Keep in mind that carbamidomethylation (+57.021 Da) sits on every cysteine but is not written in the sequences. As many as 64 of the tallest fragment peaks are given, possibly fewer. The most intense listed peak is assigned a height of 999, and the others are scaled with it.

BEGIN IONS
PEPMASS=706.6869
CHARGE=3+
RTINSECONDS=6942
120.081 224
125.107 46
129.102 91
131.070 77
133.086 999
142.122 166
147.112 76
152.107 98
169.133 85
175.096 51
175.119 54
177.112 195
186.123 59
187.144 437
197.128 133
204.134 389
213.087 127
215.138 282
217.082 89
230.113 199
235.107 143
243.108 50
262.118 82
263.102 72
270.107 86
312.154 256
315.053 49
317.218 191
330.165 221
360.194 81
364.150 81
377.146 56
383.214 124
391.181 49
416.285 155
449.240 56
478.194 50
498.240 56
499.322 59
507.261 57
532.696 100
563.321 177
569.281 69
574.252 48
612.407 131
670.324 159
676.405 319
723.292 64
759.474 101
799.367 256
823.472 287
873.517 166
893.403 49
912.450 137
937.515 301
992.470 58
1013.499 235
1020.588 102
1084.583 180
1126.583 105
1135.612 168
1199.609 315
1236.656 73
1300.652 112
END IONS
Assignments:
- y1 +R, 175.119
- y3 +HA, 383.214
- y4 +D, 498.240
- y5 +A, 569.281
- y6 +T, 670.324
- y7 +E, 799.367
- y8 +I, 912.450
- y9 +T, 1013.499
- y10 +I, 1126.583
- b8, 893.403
- b9 +V, 992.470
- y7-H2O(2+), 391.181
- Imm-F, 120.081
Possible sequences:
#1 LGPDFFTDVITIETADHAR - 99%
Mods: none
Calculated mass: 2117.0429 Da
Bonds covered: 10 of 18
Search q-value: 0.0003
Source protein: Major vault protein (MVP, Q14764)
Taxon: Homo sapiens

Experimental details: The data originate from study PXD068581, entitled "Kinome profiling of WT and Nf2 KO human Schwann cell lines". Sample origin: Homo sapiens. Conditions of this sample: strain: hTERT ipn02.3 2lambda Schwann cell line; material: cultured Schwann cells; genotype: NF2 knockout; clone: NF2 knockout clone 3; medium: DMEM with 10% fetal bovine serum; extract: multiplexed kinase inhibitor bead (MIB) enrichment. Digestion enzyme: trypsin. The instrument was Q Exactive HF, and the fragmentation method was HCD.